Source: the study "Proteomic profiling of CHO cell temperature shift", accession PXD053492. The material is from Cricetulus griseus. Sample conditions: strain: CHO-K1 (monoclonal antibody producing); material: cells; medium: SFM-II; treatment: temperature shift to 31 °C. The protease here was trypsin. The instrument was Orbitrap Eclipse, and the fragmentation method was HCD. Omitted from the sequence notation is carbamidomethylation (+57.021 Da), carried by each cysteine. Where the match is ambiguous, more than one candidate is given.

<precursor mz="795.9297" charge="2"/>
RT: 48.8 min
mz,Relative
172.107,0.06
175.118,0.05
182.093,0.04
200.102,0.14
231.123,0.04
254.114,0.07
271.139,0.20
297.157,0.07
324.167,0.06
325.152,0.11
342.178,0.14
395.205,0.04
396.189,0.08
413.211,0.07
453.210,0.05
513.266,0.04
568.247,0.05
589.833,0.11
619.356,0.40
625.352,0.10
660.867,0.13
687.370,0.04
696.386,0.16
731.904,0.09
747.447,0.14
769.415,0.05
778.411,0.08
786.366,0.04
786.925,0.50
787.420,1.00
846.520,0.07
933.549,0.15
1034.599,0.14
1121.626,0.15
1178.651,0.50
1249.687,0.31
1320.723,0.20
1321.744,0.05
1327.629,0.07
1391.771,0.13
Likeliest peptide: QAAAAGSTSVKPIFSR (confidence 99%)
Share of listed intensity explained: 92%
Bond coverage: 12 of 15
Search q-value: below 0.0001
From protein: NADH dehydrogenase [ubiquinone] 1 alpha subcomplex subunit 6 (Ndufa6, G3I0F4)
Precursor neutral mass: 1589.845 Da
Order not fixed by the main ion series: P12-S15
Annotation: 172.107 [a2] | 175.118 [y1] | 182.093 [b2-H2O] | 200.102 [b2] | 254.114 [b3-NH3] | 271.139 [b3] | 324.167 [b4-H2O] | 325.152 [b4-NH3] | 342.178 [b4] | 395.205 [b5-H2O] | 396.189 [b5-NH3] | 413.211 [b5] | 453.210 [b6-NH3] | 589.833 [y11++] | 619.356 [y5] | 625.352 [y12++] | 660.867 [y13++] | 687.370 [y14-H2O++] | 696.386 [y14++] | 731.904 [y15++] | 747.447 [y6] | 786.925 [precursor-H2O++] | 787.420 [precursor-NH3++] | 846.520 [y7] | 933.549 [y8] | 1034.599 [y9] | 1121.626 [y10] | 1178.651 [y11] | 1249.687 [y12] | 1320.723 [y13] | 1391.771 [y14]